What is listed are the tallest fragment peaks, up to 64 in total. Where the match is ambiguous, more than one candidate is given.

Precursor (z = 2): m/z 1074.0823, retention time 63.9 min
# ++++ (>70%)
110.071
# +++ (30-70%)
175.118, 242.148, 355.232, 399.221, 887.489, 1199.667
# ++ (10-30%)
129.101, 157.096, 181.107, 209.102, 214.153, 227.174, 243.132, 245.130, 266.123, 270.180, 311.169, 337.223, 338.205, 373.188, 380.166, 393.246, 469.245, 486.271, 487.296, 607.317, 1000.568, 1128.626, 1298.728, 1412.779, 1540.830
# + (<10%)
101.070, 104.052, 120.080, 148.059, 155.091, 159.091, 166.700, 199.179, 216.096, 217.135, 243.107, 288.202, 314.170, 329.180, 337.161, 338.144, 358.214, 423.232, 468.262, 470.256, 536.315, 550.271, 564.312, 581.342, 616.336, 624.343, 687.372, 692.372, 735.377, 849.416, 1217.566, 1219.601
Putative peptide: (carb)-ILEAHQNVAQLSLAEAQLR
Confidence in the match: 0.99
PTMs: carbamylation on the N-terminus; Matched intensity: 67%; Organism: Homo sapiens; Measured neutral mass: 2146.150 Da; Order not shown by the fragments: S12-L13, A16-Q17
Fragment matches:
  101.070 Q immonium
  110.071 H immonium
  129.101 a1
  157.096 b1
  175.118 y1
  181.107 internal-AH-CO
  209.102 internal-AH
  214.153 internal-QL-CO
  242.148 internal-QL
  243.107 internal-QN
  243.132 internal-LE
  266.123 internal-HQ
  270.180 b2
  288.202 y2
  311.169 internal-QLS-H2O
  314.170 internal-LEA
  329.180 internal-QLS
  337.161 internal-AHQ
  338.144 internal-EAH
  380.166 internal-HQN
  399.221 b3
  470.256 b4
  487.296 y4
  607.317 b5
  616.336 y5
  687.372 y6
  735.377 b6
  849.416 b7
  887.489 y8
  1000.568 y9
  1128.626 y10
  1199.667 y11
  1298.728 y12
  1412.779 y13
  1540.830 y14

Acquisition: The sample material stems from Homo sapiens. Sample conditions: clinical group: histologically normal; time: adult; material: platelets; extract: basic reversed-phase peptide fractionation; method: basic reversed-phase fractionation, LTQ Orbitrap Velos; fraction: 18. The protein sample was treated with trypsin for digestion. Fragmentation: HCD.